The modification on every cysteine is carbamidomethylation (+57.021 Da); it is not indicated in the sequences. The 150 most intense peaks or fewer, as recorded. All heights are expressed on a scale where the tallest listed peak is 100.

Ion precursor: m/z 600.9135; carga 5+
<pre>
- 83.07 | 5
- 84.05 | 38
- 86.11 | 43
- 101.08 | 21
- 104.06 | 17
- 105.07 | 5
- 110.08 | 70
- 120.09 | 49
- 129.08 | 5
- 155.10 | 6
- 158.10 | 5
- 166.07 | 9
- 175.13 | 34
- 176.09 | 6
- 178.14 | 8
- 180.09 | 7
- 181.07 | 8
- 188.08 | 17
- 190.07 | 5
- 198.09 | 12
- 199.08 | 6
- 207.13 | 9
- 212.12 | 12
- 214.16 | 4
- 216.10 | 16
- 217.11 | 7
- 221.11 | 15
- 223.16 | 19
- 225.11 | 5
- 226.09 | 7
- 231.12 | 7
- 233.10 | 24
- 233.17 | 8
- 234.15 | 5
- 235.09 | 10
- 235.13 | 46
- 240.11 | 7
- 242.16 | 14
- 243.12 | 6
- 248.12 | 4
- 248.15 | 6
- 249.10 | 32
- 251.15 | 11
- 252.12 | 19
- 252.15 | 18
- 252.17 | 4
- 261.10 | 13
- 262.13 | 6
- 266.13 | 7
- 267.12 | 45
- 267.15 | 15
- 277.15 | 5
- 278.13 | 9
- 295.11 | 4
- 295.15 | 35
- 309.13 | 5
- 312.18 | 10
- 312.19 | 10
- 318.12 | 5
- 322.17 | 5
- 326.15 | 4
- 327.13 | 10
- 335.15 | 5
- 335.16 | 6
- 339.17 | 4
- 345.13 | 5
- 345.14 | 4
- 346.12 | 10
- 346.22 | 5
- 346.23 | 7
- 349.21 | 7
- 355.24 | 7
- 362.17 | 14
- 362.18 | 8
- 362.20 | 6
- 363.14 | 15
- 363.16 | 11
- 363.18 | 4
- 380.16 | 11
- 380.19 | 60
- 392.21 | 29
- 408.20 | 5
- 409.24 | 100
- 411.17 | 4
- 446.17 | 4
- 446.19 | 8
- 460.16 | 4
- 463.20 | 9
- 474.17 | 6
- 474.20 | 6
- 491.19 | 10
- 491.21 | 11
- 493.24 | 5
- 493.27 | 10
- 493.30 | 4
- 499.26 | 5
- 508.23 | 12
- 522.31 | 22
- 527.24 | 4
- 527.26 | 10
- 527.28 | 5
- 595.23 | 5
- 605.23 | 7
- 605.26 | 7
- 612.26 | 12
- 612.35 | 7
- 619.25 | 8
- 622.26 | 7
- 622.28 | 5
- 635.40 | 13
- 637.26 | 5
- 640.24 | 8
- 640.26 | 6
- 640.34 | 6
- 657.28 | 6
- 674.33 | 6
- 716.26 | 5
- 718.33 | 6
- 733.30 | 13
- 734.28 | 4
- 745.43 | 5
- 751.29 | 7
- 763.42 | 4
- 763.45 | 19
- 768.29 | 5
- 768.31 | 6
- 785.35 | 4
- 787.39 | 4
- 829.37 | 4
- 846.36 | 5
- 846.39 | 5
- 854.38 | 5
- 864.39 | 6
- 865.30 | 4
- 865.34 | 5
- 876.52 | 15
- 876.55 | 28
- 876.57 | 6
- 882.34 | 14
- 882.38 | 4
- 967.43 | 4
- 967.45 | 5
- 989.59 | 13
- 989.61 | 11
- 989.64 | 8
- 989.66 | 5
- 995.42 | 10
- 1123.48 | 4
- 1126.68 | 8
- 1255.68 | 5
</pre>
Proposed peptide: [Acetyl]-M[Oxidation]EPSHQNLQSQFFIEHILQILPHR
Match confidence: low, 50%
Competing matches: MEQNHQNLQSQFFIEHILQILPHR [low, 50%]
Fragment assignments for the first candidate:
312.18,y2
409.24,y3
522.31,y4
635.40,y5
763.45,y6
876.55,y7
989.64,y8
1126.68,y9
640.24,b5
768.29,b6
882.34,b7
995.42,b8
1123.48,b9
295.15,y2-NH3
392.21,y3-NH3
865.30,b7-NH3
864.39,b14-H2O^2
967.43,a8
362.18,internal IEH-H2O
380.16,internal HQN
380.19,internal IEH
493.27,internal IEHI
527.26,internal FIEH

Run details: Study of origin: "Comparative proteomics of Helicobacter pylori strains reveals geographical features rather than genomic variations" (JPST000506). For digestion, trypsin was used.